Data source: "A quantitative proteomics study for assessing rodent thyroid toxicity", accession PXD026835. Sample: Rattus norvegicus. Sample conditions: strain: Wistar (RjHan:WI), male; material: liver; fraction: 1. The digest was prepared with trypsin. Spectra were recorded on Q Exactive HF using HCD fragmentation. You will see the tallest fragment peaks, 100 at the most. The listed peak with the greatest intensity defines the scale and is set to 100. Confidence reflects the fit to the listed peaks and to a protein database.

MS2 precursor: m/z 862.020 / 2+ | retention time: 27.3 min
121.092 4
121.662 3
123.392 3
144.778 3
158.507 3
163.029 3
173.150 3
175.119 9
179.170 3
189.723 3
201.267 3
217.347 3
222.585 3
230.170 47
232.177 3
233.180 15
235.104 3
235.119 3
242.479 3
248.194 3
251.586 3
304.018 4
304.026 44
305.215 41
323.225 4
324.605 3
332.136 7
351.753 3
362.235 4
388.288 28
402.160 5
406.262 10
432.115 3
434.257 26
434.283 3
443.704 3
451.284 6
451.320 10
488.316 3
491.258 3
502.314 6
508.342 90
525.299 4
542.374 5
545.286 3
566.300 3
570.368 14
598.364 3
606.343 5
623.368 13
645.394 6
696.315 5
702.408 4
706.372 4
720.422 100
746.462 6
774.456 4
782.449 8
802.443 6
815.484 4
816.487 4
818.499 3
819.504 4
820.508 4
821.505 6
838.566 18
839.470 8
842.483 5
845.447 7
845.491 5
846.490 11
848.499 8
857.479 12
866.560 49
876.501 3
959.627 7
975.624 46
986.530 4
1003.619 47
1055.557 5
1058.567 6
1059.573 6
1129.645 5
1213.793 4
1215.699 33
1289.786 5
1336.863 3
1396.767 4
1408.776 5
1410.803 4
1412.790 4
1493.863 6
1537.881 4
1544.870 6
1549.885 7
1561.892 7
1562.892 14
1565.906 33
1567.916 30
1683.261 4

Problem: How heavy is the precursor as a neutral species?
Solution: Subtract 1.00728 from the m/z and multiply the result by 2: 1722.025 Da.

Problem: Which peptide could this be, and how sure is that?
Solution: (+304.21)-EK(+304.21)HPDGK(+304.21) (prob. 99%)

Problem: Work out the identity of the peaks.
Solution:
720.422: y4
508.342: y2
866.560: b2
1003.619: b3
975.624: a3
305.215: cleaved tag
1215.699: b5
434.257: b1
838.566: a2
570.368: K(+304.21)H internal
623.368: y3
857.479: y5
451.320: y1
406.262: a1
839.470: y5-H2O
782.449: K(+304.21)HPD internal
645.394: y6++
606.343: y3-NH3
542.374: K(+304.21)H-CO internal
1289.786: y6
702.408: y4-H2O
235.119: HP internal

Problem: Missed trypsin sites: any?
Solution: 1 skipped, after K2.

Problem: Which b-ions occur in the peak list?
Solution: b1, b2, b3 and b5.